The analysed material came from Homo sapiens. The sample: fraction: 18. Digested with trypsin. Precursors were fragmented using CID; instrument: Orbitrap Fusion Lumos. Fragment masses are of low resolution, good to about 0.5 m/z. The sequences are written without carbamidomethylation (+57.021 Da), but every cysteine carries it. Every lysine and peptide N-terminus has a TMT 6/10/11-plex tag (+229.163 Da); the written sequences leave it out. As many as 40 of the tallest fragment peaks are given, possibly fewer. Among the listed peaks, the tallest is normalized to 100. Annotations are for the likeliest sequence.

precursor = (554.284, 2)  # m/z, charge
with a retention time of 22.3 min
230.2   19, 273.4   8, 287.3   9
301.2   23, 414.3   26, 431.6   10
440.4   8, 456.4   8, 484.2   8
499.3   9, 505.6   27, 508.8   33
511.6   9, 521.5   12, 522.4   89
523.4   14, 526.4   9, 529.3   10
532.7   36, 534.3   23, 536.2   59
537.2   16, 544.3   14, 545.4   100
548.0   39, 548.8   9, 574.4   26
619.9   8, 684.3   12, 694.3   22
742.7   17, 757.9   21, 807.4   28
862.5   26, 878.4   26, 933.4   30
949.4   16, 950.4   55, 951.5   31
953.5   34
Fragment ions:
| m/z | ion |
|---|---|
| 545.4 | prec-18(2+) |
| 933.4 | b6 |
| 807.4 | y6 |
| 414.3 | b2 |
| 862.5 | b5 |
| 574.4 | b3 |
| 301.2 | b1 |
| 534.3 | y4 |
| 694.3 | y5 |
Putative peptide: ALCCQAR
Reliability: 99%
Could also be: n/a
Chemical formula: C41[13C]4H79N14[15N]O13S2; Matched intensity: 31%; Bonds covered: 5 of 6; Taxon: Homo sapiens; Measured neutral mass: 1106.553 Da